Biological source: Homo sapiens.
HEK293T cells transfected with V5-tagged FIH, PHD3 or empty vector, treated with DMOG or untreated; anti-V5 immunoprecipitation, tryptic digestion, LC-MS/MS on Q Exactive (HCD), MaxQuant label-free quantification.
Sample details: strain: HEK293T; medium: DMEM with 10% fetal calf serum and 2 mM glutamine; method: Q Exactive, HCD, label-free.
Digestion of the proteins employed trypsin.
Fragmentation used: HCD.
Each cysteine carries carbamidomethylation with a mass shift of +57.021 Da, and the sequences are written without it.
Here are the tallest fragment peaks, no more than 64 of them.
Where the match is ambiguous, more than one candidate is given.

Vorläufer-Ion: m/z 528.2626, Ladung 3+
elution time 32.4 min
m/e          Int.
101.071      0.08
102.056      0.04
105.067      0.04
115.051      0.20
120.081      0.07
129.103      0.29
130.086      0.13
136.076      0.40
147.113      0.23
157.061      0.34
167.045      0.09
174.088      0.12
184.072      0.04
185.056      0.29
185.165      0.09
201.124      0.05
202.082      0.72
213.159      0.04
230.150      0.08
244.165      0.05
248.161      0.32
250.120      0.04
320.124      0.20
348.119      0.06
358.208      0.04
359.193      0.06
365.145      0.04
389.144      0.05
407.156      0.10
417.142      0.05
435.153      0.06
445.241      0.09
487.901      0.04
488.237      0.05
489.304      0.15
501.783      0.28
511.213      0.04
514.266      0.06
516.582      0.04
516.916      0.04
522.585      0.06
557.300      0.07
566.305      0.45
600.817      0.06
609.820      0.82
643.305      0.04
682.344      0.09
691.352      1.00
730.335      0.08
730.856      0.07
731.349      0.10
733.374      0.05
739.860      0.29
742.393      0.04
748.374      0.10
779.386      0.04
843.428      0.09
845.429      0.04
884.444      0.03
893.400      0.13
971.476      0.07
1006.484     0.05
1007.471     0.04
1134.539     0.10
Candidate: SNYSELREDIQTK - almost certain, 99%
Mods: none
Molecular formula: C66H107N19O26
Error: +1.6 ppm
Matched intensity: 72%
Backbone bonds with an ion: 10 of 12
From protein: LINE-1 retrotransposable element ORF1 protein (L1RE1, Q9UN81)
Residues: 50-62
Order not shown by the fragments: E8-D9, I10-Q11
Annotation: 101.071 is immonium Q, 102.056 is immonium E, 129.103 is y1-H2O, 130.086 is y1-NH3, 136.076 is immonium Y, 147.113 is y1, 174.088 is a2, 184.072 is b2-H2O, 185.056 is b2-NH3, 202.082 is b2, 230.150 is y2-H2O, 248.161 is y2, 348.119 is b3-NH3, 358.208 is y3-H2O, 359.193 is y3-NH3, 365.145 is b3, 435.153 is b4-NH3, 445.241 is y7^2, 489.304 is y4, 501.783 is y8^2, 514.266 is int. LRED, 522.585 is p-NH3^3, 557.300 is y9-H2O^2, 566.305 is y9^2, 600.817 is y10-H2O^2, 609.820 is y10^2, 682.344 is y11-H2O^2, 691.352 is y11^2, 733.374 is y6, 739.860 is y12-NH3^2, 748.374 is y12^2